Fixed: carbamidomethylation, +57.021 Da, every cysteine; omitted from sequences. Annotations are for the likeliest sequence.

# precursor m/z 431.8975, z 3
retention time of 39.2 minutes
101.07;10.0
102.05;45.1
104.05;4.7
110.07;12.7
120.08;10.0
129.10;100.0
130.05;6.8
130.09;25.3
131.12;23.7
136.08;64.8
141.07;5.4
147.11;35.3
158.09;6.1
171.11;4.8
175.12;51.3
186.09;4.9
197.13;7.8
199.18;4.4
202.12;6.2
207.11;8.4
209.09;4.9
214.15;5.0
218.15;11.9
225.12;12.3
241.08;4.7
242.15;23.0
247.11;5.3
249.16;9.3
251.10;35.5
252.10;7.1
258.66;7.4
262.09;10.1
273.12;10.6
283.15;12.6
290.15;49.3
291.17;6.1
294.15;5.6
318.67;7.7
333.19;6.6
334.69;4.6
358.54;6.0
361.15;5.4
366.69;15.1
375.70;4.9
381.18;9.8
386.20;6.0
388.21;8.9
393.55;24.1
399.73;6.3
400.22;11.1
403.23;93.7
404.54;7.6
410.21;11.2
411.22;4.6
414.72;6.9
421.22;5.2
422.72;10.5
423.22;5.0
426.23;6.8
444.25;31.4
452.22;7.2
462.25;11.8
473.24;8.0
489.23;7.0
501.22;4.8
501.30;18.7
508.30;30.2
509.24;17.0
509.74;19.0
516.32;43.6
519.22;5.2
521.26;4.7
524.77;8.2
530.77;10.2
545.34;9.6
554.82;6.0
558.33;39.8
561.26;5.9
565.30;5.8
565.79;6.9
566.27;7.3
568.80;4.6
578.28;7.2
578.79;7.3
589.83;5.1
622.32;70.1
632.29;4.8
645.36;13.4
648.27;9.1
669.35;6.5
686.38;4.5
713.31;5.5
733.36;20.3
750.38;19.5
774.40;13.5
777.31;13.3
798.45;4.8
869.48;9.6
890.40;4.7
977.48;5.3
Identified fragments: 147.11 (y1), 218.15 (y2), 774.40 (y7), 444.25 (y8^2), 508.30 (y9^2), 589.83 (y10^2), 393.55 (y10^3), 977.48 (b8), 489.23 (b8^2), 129.10 (y1-H2O), 130.09 (y1-NH3), 869.48 (y8-H2O), 565.30 (b10-H2O^2), 565.79 (b10-NH3^2), 251.10 (a2), 426.23 (p-NH3^3), 242.15 (int. AVA), 136.08 (Y immonium)
Top hit: DYKLDRDAVAK
Chance of being right: 0.99
Mods: none; Theoretical neutral mass: 1292.6725 Da; Precursor error: -1.4 ppm; Matched intensity: 30%; Backbone bonds with an ion: 7 of 10; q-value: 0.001; Residues the ladder does not order: D5-A8
Further peaks fit a co-eluting peptide: M[Oxidation]NKEEELIDR (3+, m/z 431.54): 175.12 (y1), 262.09 (b2), 290.15 (y2), 403.23 (y3), 516.32 (y4), 519.22 (b4), 645.36 (y5), 648.27 (b5), 777.31 (b6)

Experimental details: The protease here was trypsin. Spectra were acquired by HCD fragmentation; the instrument was Orbitrap Exploris 480.